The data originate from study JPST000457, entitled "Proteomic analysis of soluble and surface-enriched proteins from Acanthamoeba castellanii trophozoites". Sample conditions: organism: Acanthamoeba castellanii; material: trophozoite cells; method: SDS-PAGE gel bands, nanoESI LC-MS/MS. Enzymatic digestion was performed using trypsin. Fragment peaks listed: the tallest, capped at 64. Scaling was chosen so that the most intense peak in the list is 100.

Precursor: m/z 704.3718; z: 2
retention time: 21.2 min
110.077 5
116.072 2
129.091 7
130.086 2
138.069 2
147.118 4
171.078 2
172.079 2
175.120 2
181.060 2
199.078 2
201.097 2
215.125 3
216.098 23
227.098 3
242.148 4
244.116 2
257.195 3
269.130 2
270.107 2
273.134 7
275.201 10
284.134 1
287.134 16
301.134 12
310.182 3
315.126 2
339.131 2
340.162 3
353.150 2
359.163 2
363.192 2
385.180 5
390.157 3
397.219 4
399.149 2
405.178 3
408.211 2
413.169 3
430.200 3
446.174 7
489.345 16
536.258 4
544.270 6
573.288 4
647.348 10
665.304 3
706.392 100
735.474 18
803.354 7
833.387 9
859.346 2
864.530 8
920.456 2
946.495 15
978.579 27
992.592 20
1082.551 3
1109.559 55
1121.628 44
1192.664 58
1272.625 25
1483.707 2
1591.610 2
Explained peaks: 489.345: y4, 735.474: y6 +FV, 864.530: y7 +E, 978.579: y8 +N, 1121.628: y9 +E(me), 1192.664: y10 +A, 216.098: b2 +TN, 287.134: b3 +A, 430.200: b4 +E(me), 130.086: y1-17, 269.130: b3-18, 270.107: b3-17, 413.169: b4-17
Leading candidate: TNAE(me)NEFVTIKK (prob. 0.90)
PTMs: methylation on E4 | Monoisotopic mass: 1406.7405 Da | Backbone bonds with an ion: 6 of 11 | Neutral mass: 1406.729 Da | Order taken from the database: T1-N2, F7-V8, T9-K12